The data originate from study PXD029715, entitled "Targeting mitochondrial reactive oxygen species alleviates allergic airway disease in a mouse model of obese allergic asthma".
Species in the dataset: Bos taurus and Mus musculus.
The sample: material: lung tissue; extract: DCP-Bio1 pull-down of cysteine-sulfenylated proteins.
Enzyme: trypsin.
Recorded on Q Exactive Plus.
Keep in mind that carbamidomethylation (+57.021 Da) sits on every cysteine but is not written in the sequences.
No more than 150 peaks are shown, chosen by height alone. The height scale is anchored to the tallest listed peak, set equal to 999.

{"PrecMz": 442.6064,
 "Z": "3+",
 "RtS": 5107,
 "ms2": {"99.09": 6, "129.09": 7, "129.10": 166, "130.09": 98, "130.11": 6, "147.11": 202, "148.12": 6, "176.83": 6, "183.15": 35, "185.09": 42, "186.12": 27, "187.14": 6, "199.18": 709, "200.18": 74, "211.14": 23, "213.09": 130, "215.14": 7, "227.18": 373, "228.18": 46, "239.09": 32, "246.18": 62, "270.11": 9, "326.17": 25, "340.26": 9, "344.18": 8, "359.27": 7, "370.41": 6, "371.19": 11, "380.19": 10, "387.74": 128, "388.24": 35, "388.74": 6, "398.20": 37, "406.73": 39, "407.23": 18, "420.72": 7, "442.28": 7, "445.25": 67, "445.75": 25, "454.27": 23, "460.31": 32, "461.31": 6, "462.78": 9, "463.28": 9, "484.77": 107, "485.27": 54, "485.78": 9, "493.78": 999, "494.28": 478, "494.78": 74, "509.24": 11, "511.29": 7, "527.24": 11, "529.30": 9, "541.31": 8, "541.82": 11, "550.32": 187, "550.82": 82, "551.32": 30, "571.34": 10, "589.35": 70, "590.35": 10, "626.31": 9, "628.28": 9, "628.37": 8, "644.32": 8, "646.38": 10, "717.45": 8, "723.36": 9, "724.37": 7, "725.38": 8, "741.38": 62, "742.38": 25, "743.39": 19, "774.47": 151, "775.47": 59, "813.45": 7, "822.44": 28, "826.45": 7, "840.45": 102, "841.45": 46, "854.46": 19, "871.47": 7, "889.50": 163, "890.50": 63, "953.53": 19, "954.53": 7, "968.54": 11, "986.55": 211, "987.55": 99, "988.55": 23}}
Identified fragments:
147.11	y1 +K
246.18	y2 +V
359.27	y3 +L
460.31	y4 +T
589.35	y5 +E
717.45	y6 +K
774.47	y7 +G
387.74	y7++
889.50	y8 +D
445.25	y8++
986.55	y9 +P
493.78	y9++
550.32	y10++ +I
227.18	b2 +LL
340.26	b3 +I
129.10	y1-H2O
130.09	y1-NH3
571.34	y5-H2O
968.54	y9-H2O
484.77	y9-H2O++
199.18	a2
183.15	IP-CO internal
185.09	PD-CO internal
186.12	GK internal
187.14	TL-CO internal
211.14	IP internal
213.09	PD internal
215.14	TL internal
270.11	PDG internal
326.17	IPD internal
344.18	ETL internal
398.20	PDGK internal
527.24	PDGKE internal
130.11	y1-H2O M+1
148.12	y1 M+1
200.18	a2 M+1
228.18	b2 M+1
388.24	y7++ M+1
388.74	y7++ M+2
445.75	y8++ M+1
461.31	y4 M+1
485.27	y9-H2O++ M+1
485.78	y9-H2O++ M+2
494.28	y9++ M+1
494.78	y9++ M+2
550.82	y10++ M+1
551.32	y10++ M+2
590.35	y5 M+1
775.47	y7 M+1
890.50	y8 M+1
987.55	y9 M+1
Rank 1: LLIPDGKETLVK
Confidence: 0.99
Calculated monoisotopic mass: 1324.7966 Da; Mass error: +0.6 ppm; Matched intensity: 89%; Cleavages seen: 10 of 11; Organism: Mus musculus; Order not shown by the fragments: none